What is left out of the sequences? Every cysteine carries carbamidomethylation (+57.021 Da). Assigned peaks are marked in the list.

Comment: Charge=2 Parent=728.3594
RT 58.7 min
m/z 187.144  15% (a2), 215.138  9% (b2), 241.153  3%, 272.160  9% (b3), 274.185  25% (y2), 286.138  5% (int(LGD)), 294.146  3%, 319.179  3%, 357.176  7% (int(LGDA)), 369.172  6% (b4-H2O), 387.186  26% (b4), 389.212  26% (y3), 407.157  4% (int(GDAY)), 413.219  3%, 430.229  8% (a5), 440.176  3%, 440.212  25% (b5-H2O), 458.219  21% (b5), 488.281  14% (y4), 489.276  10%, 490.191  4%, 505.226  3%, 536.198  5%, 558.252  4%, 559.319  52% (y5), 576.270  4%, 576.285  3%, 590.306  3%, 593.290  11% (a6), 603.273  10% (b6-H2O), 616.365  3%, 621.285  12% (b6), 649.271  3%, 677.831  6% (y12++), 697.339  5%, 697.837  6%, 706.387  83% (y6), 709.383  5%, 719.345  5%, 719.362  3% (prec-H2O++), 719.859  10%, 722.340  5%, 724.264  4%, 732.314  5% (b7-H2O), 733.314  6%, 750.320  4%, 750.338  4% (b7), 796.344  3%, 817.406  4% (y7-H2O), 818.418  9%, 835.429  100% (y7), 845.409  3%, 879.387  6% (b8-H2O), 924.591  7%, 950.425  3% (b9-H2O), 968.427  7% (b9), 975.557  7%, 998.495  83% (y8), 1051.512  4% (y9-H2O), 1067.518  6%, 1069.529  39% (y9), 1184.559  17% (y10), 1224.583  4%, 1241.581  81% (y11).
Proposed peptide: TLGDAYEFAVDVR (99%)
Modifications: none
Formula: C65H98N16O22
Explained intensity: 83%
Bonds covered: 11 of 12
Protein match: Heat shock protein beta-7 (HSPB7, Q9UBY9)
Position in protein: 77-89
Neutral mass: 1454.704 Da
Stretches of unproven order: V12-R13

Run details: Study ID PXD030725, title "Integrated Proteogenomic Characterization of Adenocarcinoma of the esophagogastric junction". The sample originates from Homo sapiens. Tissue ground under liquid nitrogen, lysed, TCA precipitated, trypsin digested; phosphopeptides enriched by IMAC; nanoElute reversed-phase gradient, timsTOF Pro in PASEF mode. Experimental condition: material: esophagogastric junction tissue. The digest was prepared with trypsin.